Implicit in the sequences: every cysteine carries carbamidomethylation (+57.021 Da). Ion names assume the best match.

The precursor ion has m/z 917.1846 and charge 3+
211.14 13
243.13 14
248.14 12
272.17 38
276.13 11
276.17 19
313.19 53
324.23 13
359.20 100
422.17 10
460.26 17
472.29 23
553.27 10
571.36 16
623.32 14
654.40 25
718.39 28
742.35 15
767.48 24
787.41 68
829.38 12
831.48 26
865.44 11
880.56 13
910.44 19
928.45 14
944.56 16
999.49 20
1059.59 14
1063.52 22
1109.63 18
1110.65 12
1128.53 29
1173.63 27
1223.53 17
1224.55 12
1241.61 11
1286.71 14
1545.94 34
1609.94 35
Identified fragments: internal PL (211.14), internal LE (243.13), internal QF-CO (248.14), y2 (272.17), internal QF (276.13), internal FK (276.17), b3 (313.19), internal PLL (324.23), y3 (359.20), b4 (460.26), y4 (472.29), internal FYLE (553.27), y5 (571.36), b5 (623.32), y6-CH4SO (654.40), y6 (718.39), y7-CH4SO (767.48), y7 (831.48), b7 (865.44), y8-CH4SO (880.56), y8 (944.56), y9 (1059.59), y10-CH4SO (1109.63), y10 (1173.63), y11 (1286.71), y14-CH4SO (1545.94), y14 (1609.94)
Candidates:
* AIQFYLEFKPLLLNDLLM[Oxidation]VLSPR	confident, 99%
Modified residues: oxidation on M18
Chemical formula: C131H209N29O33S
Theoretical neutral mass: 2748.5288 Da
Precursor mass error: +1.1 ppm
Share of listed intensity explained: 71%
Cleavages seen: 15 of 22
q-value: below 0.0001
Stretches of unproven order: A1-Q3, L6-E7, F8-K9, P10-L12, P22-R23

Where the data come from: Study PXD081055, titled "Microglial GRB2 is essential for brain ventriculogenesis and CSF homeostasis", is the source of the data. Sample species: Mus musculus. Proteolysis: trypsin. Mass spectrometer Q Exactive Plus, fragmentation HCD.